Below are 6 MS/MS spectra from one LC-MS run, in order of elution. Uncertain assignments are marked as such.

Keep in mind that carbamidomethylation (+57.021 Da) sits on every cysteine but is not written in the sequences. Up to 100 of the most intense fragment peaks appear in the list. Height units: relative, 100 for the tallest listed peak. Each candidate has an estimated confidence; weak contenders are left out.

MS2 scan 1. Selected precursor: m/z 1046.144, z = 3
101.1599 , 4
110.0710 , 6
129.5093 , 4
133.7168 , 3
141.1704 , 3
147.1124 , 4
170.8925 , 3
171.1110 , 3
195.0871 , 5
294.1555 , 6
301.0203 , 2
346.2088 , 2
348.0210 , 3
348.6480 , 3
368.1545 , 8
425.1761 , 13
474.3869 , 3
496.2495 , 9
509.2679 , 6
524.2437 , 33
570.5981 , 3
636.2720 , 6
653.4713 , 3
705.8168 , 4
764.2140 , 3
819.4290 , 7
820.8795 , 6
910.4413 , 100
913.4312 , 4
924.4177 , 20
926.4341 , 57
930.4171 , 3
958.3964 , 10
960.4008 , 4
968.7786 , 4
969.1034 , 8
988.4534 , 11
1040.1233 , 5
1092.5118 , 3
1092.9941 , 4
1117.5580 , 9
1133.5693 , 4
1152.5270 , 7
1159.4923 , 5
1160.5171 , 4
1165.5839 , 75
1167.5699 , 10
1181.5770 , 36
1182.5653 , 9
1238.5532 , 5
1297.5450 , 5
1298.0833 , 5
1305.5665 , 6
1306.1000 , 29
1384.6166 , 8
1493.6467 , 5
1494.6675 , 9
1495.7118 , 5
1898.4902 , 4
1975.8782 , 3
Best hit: TEHGVPSQDAHPQQQPSASPN[Deamidated]GASTDYAQK via the M+2 peak
Posterior probability: 90%
Molecular formula: C130H196N40O51; Monoisotopic mass: 3133.3973 Da
Peak identities:
110.0710 → H immonium
147.1124 → y1
294.1555 → internal-HGV
346.2088 → y3
368.1545 → b3
425.1761 → b4
496.2495 → a5
509.2679 → y4
524.2437 → b5
636.2720 → internal-PSQDAH
820.8795 → b15++
968.7786 → y28+++
988.4534 → y19++
1092.5118 → y21++
1152.5270 → y11
1159.4923 → b11
1238.5532 → b12-H2O
1306.1000 → y25++
1384.6166 → b13
1494.6675 → y15
1975.8782 → y19

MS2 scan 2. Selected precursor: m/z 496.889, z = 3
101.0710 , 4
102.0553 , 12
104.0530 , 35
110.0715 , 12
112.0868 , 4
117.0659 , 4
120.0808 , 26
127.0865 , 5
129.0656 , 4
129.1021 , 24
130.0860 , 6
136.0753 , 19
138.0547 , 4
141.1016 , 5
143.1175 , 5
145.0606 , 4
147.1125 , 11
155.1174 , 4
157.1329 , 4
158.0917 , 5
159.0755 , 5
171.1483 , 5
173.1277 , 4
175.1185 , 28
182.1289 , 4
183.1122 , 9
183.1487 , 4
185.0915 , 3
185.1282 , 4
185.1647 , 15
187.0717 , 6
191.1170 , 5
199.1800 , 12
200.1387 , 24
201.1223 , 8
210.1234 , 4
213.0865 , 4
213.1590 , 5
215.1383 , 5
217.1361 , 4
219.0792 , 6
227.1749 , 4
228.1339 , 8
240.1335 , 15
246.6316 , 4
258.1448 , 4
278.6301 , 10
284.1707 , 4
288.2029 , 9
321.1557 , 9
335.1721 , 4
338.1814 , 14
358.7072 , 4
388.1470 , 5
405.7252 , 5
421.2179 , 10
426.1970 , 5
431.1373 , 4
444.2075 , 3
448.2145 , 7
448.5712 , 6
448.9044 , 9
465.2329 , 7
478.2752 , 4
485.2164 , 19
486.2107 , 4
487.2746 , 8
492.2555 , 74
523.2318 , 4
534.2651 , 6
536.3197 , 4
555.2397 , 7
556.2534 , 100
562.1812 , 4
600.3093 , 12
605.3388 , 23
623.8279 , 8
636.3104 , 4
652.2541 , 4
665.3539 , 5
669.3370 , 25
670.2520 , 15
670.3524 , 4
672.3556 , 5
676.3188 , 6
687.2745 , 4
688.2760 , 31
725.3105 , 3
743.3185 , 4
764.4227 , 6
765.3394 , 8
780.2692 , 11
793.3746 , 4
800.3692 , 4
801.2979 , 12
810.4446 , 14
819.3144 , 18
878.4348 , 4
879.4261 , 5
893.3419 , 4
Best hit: EKGEEDMIAM[Oxidation]YR via the M+1 peak
Posterior probability: 99%
Molecular formula: C61H98N16O23S2; Monoisotopic mass: 1486.6432 Da
Peak identities:
102.0553 → a1
104.0530 → M immonium
112.0868 → R-NH3 immonium
136.0753 → Y immonium
158.0917 → y1-NH3
175.1185 → y1
240.1335 → b2-H2O
246.6316 → y4-CH4SO++
258.1448 → b2
278.6301 → y4++
321.1557 → y2-NH3
335.1721 → y5++
338.1814 → y2
421.2179 → y3-CH4SO
426.1970 → b4-H2O
431.1373 → internal-GEED
444.2075 → b4
485.2164 → y3
492.2555 → y4-CH4SO
555.2397 → b5-H2O
556.2534 → y4
605.3388 → y5-CH4SO
669.3370 → y5
688.2760 → b6
800.3692 → y6
819.3144 → b7

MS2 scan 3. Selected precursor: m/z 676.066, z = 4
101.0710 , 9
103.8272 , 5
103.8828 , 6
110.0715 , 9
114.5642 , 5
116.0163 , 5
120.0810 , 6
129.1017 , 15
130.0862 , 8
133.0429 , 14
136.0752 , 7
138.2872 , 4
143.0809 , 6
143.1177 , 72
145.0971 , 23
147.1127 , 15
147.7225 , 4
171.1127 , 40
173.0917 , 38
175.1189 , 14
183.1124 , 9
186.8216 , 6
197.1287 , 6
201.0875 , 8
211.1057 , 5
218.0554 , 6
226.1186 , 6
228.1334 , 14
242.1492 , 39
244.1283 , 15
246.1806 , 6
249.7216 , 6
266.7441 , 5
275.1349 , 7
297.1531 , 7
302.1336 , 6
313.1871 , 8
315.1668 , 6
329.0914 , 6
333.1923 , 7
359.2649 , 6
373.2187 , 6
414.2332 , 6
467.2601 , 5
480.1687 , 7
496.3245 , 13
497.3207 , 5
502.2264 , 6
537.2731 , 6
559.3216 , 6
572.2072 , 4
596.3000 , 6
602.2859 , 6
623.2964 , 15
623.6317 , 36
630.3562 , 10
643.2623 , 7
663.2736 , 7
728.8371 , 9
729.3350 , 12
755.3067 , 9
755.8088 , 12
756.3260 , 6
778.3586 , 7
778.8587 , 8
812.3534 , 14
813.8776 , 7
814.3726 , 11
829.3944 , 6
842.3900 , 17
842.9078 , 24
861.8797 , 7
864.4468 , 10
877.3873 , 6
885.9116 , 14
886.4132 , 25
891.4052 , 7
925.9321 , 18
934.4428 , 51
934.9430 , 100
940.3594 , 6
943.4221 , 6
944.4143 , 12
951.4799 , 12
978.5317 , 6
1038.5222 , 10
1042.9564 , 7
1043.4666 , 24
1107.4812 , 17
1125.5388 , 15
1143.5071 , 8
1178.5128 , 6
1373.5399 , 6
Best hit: GIAATAEGCPSGAVSNREDDEDHLVK via the M+3 peak
Posterior probability: 99%
Molecular formula: C109H176N34O44S; Monoisotopic mass: 2697.2300 Da
Peak identities:
110.0715 → H immonium
129.1017 → y1-H2O
130.0862 → y1-NH3
133.0429 → C(cam) immonium
143.1177 → a2
147.1127 → y1
171.1127 → b2
226.1186 → internal-AAT-H2O
228.1334 → internal-GAV
242.1492 → b3
244.1283 → internal-AAT
246.1806 → y2
302.1336 → internal-TAE
313.1871 → b4
315.1668 → internal-AATA
359.2649 → y3
414.2332 → b5
467.2601 → b6-H2O
496.3245 → y4
596.3000 → b7-H2O
623.2964 → y17+++
623.6317 → y17+++ M+1
728.8371 → y12++
729.3350 → y12++ M+1
778.3586 → y13++
778.8587 → y13++ M+1
813.8776 → y14++
814.3726 → y14++ M+1
842.3900 → y15++
877.3873 → y16-NH3++
885.9116 → y16++
886.4132 → y16++ M+1
925.9321 → y17-NH3++
934.4428 → y17++
934.9430 → y17++ M+1
1042.9564 → y19++
1043.4666 → y19++ M+1
1107.4812 → y20++
1143.5071 → b13

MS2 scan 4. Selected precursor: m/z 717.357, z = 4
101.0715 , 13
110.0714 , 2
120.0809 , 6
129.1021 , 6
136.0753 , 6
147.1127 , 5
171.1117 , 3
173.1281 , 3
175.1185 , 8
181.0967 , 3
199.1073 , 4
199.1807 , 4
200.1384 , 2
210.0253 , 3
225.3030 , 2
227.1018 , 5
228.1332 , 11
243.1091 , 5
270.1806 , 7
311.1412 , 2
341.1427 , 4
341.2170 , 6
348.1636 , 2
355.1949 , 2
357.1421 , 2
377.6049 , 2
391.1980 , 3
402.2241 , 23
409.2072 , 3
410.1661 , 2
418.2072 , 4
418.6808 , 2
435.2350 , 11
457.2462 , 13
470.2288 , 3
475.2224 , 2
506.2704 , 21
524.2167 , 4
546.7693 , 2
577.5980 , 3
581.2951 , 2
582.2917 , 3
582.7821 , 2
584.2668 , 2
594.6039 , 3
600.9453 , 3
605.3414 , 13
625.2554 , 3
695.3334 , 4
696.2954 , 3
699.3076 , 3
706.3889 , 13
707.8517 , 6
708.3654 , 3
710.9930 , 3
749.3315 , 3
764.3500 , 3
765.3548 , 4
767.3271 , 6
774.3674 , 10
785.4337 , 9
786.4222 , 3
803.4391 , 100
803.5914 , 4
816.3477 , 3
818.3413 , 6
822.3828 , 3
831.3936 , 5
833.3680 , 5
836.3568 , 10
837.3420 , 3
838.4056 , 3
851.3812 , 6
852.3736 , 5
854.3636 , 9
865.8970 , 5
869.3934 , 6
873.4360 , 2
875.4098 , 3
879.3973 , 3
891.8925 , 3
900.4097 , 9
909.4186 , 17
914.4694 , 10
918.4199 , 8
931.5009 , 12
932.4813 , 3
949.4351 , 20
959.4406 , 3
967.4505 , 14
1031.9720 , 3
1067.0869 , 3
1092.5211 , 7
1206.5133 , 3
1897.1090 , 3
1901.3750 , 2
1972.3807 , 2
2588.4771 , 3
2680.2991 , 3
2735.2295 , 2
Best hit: EADAHTAASLPKEPENSSVQPTVAPYR via the M+1 peak
Posterior probability: 99%
Molecular formula: C123H193N35O44; Monoisotopic mass: 2864.3941 Da
Peak identities:
101.0715 → Q immonium
110.0714 → H immonium
136.0753 → Y immonium
171.1117 → internal-VA
175.1185 → y1
181.0967 → internal-PT-H2O
199.1073 → internal-PT
200.1384 → internal-VQ-CO
227.1018 → internal-EP
228.1332 → internal-VQ
341.1427 → internal-PEN
355.1949 → internal-PKE
402.2241 → y7++
418.2072 → y3-NH3
418.6808 → b9-H2O++
435.2350 → y3
457.2462 → y8-H2O++
475.2224 → b10-H2O++
506.2704 → y4
524.2167 → b5
581.2951 → internal-PKEPE
605.3414 → y5
625.2554 → b6
695.3334 → internal-PKEPEN
696.2954 → b7
706.3889 → y6
749.3315 → b8-H2O
765.3548 → b15-H2O++
767.3271 → b8
774.3674 → b15++
785.4337 → y7-H2O
786.4222 → y7-NH3
803.4391 → y7
822.3828 → b16-H2O++
831.3936 → b16++
836.3568 → b9-H2O
854.3636 → b9
865.8970 → b17-H2O++
909.4186 → b18-H2O++
914.4694 → y8-NH3
918.4199 → b18++
931.5009 → y8
949.4351 → b10-H2O
959.4406 → b19-NH3++
967.4505 → b10
1031.9720 → b20++

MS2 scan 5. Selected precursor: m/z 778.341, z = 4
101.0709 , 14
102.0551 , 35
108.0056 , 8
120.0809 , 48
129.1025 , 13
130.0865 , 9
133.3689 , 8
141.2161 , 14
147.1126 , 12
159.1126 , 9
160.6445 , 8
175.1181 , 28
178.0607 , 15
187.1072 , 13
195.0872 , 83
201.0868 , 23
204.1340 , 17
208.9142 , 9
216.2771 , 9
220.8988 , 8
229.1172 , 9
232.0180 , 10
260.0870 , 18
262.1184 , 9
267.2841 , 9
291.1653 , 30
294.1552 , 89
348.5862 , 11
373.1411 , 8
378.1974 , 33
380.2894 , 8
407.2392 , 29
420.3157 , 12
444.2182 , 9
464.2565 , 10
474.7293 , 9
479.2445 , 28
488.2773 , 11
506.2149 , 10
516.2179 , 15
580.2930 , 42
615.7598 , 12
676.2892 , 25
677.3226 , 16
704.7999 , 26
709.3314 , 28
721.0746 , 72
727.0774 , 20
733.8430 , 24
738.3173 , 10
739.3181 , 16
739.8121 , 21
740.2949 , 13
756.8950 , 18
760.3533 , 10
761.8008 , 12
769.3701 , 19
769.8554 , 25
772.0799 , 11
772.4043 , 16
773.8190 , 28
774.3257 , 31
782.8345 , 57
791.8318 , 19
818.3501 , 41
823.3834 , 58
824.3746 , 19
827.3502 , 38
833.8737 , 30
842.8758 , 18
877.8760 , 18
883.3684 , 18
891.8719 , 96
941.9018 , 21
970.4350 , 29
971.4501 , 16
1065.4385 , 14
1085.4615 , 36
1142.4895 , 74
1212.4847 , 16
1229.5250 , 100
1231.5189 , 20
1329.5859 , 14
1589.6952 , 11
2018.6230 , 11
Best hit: GHVLGGSS[Phospho]PGHADVGSSAEVSGDFNETTSSGK
Posterior probability: 70%
Runners-up: GHVLGGS[Phospho]SPGHADVGSSAEVSGDFNETTSSGK (prob. 25%)
Peak identities, assuming the first:
102.0551 → E immonium
120.0809 → F immonium
129.1025 → y1-H2O
130.0865 → y1-NH3
147.1126 → y1
187.1072 → y2-NH3
195.0872 → b2
201.0868 → internal-AE
204.1340 → y2
229.1172 → internal-EV
260.0870 → internal-SGD
262.1184 → internal-FN
291.1653 → y3
294.1552 → b3
378.1974 → y4
407.2392 → b4
464.2565 → b5
479.2445 → y5
580.2930 → y6
676.2892 → b14++
704.7999 → b15++
709.3314 → y7
739.3181 → b16-H2O++
782.8345 → b17-H2O++
791.8318 → b17++
818.3501 → b18-H2O++
823.3834 → y8
827.3502 → b18++
842.8758 → b19-H3PO4++
891.8719 → b19++
970.4350 → y9
1085.4615 → y10
1142.4895 → y11
1212.4847 → y12-NH3
1229.5250 → y12

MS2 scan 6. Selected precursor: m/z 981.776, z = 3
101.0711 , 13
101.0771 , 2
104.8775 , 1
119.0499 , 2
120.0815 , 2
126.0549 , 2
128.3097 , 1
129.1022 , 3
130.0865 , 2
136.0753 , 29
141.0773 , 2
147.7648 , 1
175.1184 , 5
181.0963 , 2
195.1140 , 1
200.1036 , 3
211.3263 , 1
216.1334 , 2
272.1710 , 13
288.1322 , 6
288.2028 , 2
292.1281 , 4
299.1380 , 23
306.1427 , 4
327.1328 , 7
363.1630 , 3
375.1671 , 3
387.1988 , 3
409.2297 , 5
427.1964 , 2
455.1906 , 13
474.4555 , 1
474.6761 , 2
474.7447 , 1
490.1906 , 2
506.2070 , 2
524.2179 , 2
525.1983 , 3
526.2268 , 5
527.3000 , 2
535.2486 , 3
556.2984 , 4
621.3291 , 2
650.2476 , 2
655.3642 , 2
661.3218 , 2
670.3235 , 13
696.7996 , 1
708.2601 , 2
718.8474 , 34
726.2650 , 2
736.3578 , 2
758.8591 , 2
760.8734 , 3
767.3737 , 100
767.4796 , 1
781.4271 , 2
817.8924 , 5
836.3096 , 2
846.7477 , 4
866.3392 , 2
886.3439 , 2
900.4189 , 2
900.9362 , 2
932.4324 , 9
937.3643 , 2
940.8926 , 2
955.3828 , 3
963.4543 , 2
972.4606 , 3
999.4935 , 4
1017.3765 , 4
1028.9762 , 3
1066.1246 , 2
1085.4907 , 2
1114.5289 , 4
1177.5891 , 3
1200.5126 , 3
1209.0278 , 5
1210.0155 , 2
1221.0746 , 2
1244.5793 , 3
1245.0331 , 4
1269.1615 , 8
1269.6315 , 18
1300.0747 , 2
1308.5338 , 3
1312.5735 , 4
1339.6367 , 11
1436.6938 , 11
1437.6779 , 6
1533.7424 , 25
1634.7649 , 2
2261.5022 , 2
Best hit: YYQAGSSEMYGATPPPQDENTVFHPR via the M+1 peak
Posterior probability: 99%
Molecular formula: C130H184N34O43S; Monoisotopic mass: 2941.2977 Da
Peak identities:
101.0711 → Q immonium
120.0815 → F immonium
136.0753 → Y immonium
175.1184 → y1
195.1140 → internal-PP
200.1036 → internal-QA
272.1710 → y2
292.1281 → internal-YQ
299.1380 → a2
327.1328 → b2
363.1630 → internal-YQA
409.2297 → y3
427.1964 → a3
455.1906 → b3
526.2268 → b4
535.2486 → internal-PPPQD
556.2984 → y4
655.3642 → y5
661.3218 → y11-H2O++
670.3235 → y11++
718.8474 → y12++
758.8591 → y13-NH3++
767.3737 → y13++
817.8924 → y14++
886.3439 → b8
963.4543 → y17++
999.4935 → y8
1028.9762 → y18++
1114.5289 → y9
1200.5126 → y22-NH3++
1209.0278 → y22++
1300.0747 → y24-NH3++
1308.5338 → b12
1339.6367 → y11
1436.6938 → y12
1533.7424 → y13
1634.7649 → y14

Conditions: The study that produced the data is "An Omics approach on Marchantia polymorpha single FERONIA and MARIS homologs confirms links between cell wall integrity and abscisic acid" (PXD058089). Sample from Marchantia polymorpha. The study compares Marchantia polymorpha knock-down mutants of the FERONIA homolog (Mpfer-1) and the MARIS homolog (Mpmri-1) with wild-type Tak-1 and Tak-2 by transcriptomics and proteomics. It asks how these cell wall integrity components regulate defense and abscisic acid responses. Protein cleavage by trypsin. MS2 spectra: HCD, acquired on Q Exactive Plus.